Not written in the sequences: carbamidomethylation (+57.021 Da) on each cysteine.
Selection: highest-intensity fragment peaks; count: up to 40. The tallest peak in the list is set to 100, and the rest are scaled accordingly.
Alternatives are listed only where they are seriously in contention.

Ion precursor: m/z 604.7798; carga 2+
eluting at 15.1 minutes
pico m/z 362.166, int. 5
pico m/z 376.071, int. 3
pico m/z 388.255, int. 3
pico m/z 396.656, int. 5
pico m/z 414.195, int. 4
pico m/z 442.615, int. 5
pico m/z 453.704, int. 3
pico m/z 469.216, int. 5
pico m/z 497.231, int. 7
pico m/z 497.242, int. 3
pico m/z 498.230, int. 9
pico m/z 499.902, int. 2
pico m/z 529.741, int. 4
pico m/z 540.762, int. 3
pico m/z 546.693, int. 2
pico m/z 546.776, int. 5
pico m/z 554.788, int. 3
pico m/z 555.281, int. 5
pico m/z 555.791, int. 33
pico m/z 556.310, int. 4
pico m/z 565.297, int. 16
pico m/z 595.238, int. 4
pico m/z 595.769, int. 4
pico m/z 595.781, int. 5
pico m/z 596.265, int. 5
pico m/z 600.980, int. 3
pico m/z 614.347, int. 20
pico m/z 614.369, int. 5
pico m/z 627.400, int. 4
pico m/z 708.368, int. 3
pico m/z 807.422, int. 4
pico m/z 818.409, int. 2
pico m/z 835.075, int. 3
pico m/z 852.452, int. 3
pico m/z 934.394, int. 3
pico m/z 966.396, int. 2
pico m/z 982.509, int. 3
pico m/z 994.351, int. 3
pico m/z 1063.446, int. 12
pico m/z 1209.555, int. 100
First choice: RCPT[+79.9663]PEIQK (99%)
Mods: phosphorylation on T4; Chemical formula: C47H82N15O18PS; Calculated mass: 1207.5421 Da; Share of listed intensity explained: 27%; Backbone bonds with an ion: 4 of 8; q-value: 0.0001; Residues whose order the peaks leave open: R1-P3, P5-E6, Q8-K9
Fragment annotation:
pico m/z 362.166, int. 5 b(6)-H3PO4++
pico m/z 376.071, int. 3 none
pico m/z 388.255, int. 3 y(3)
pico m/z 396.656, int. 5 none
pico m/z 414.195, int. 4 b(3)
pico m/z 442.615, int. 5 none
pico m/z 453.704, int. 3 none
pico m/z 469.216, int. 5 none
pico m/z 497.231, int. 7 b(4)-H3PO4
pico m/z 497.242, int. 3 none
pico m/z 498.230, int. 9 none
pico m/z 499.902, int. 2 none
pico m/z 529.741, int. 4 none
pico m/z 540.762, int. 3 none
pico m/z 546.693, int. 2 none
pico m/z 546.776, int. 5 none
pico m/z 554.788, int. 3 none
pico m/z 555.281, int. 5 none
pico m/z 555.791, int. 33 precursor-H3PO4++
pico m/z 556.310, int. 4 none
pico m/z 565.297, int. 16 none
pico m/z 595.238, int. 4 none
pico m/z 595.769, int. 4 precursor-H2O++
pico m/z 595.781, int. 5 none
pico m/z 596.265, int. 5 precursor-NH3++
pico m/z 600.980, int. 3 none
pico m/z 614.347, int. 20 y(5)
pico m/z 614.369, int. 5 none
pico m/z 627.400, int. 4 none
pico m/z 708.368, int. 3 none
pico m/z 807.422, int. 4 none
pico m/z 818.409, int. 2 none
pico m/z 835.075, int. 3 none
pico m/z 852.452, int. 3 none
pico m/z 934.394, int. 3 b(7)
pico m/z 966.396, int. 2 none
pico m/z 982.509, int. 3 none
pico m/z 994.351, int. 3 none
pico m/z 1063.446, int. 12 none
pico m/z 1209.555, int. 100 none

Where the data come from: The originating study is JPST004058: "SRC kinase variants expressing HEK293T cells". Taxonomy: Homo sapiens. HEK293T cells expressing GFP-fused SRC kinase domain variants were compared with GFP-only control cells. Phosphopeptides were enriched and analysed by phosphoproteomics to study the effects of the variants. Conditions of this sample: strain: HEK293T; material: cell lysate; extract: TiO2 phosphopeptide enrichment; genotype: GFP only (control). The protease here was trypsin.